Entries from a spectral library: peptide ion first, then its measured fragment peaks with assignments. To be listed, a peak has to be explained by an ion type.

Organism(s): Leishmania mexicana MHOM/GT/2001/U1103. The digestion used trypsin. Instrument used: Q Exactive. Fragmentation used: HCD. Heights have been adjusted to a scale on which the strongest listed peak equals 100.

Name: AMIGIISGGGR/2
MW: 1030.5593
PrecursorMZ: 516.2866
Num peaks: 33
199.180 3 internal II-CO
201.123 3 internal IS
202.082 2 internal SGG
203.085 31 b2
215.114 3 y2-NH3
217.136 7 internal MI-CO
227.175 1 internal II
245.130 3 internal MI
258.144 1 internal ISG
259.103 3 internal SGGG
272.135 6 y3-NH3
284.197 8 internal IGI
289.161 2 y3
302.153 5 internal MIG
316.169 2 b3
329.156 9 y4-NH3
345.195 3 a4
346.183 14 y4
371.226 1 internal GIIS
373.189 11 b4
416.188 12 y5-NH3
433.215 45 y5
458.279 1 a5
486.271 3 b5
528.287 4 y6-H2O
529.275 5 y6-NH3
546.299 67 y6
659.383 17 y7
698.392 3 y8-H2O
699.381 4 y8-NH3
716.404 100 y8
811.477 1 y9-H2O
829.487 38 y9
Chance of being right: 99%

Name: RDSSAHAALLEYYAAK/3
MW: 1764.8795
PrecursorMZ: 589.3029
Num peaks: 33
199.181 32 internal LL-CO
200.139 4 y2-H2O
218.150 17 y2
227.176 8 internal LL
235.107 3 internal YA
243.135 9 internal LE
256.165 3 internal AAL
289.187 13 y3
293.113 3 internal EY
299.140 6 internal YY-CO
327.136 3 internal YY
327.651 69 b6++
363.169 62 b7++
398.168 3 internal YYA
398.688 49 b8++
446.199 9 b4
452.251 9 y4
455.230 30 b9++
456.175 2 internal EYY
489.242 32 a5
511.772 11 b10++
517.236 100 b5
576.294 21 b11++
615.313 10 y5
626.298 8 a6
654.294 9 b6
708.308 12 b7-NH3
744.354 8 y6
796.362 4 b8
857.439 7 y7
909.454 9 b9
970.520 3 y8
1151.571 3 b11
Chance of being right: 99%